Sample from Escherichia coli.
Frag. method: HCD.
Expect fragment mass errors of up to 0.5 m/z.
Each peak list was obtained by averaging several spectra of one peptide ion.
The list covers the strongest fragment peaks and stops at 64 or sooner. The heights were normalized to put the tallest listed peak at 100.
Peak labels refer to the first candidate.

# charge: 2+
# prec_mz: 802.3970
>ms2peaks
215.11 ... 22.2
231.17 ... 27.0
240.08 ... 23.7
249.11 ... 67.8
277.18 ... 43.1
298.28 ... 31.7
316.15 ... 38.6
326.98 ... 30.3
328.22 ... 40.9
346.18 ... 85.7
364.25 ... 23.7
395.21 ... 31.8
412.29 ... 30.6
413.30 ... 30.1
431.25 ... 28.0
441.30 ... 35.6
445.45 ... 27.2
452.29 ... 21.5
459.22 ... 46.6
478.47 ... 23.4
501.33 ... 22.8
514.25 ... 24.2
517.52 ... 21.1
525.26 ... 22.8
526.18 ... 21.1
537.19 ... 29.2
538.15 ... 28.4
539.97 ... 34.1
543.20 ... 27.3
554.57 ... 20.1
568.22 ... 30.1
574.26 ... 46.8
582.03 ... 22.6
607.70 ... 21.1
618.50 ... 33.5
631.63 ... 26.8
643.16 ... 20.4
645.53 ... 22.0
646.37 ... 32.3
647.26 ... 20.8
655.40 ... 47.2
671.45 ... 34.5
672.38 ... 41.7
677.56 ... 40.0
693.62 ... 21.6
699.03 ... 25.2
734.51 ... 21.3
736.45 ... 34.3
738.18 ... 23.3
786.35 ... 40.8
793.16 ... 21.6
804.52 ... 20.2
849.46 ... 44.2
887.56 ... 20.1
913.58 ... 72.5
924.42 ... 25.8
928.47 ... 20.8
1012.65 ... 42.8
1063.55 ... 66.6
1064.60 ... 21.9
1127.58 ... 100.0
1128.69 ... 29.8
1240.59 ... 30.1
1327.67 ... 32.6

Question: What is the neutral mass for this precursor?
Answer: Taking the proton mass 1.00728 off the m/z and then multiplying by 2 gives 1602.779 Da.

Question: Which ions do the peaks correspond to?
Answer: 249.11 (a2), 277.18 (b2), 346.18 (b3-H2O), 364.25 (b3), 395.21 (y3), 459.22 (b4-H2O), 525.26 (y4-NH3), 574.26 (b5-H2O), 671.45 (y5), 738.18 (y12++), 804.52 (b7), 913.58 (y7), 1012.65 (y8), 1127.58 (y9), 1128.69 (y9 M+1), 1240.59 (y10), 1327.67 (y11)

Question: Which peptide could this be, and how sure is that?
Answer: EFSIDVLEEM[Oxidation]L[Label:13C(6)]EK (confidence 99%)

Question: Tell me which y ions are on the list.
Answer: y3, y5, y7, y8, y9, y10, y11 and y12.

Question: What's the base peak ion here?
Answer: The peak at m/z 1127.58 is the ion y9, which here means the last 9 residues (DVLEEMLEK), charge 1+.

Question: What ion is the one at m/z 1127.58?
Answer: m/z 1127.58 is identified as y9, representing the last 9 residues (DVLEEMLEK), charge 1+.

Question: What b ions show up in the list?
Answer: b2, b3 and b7.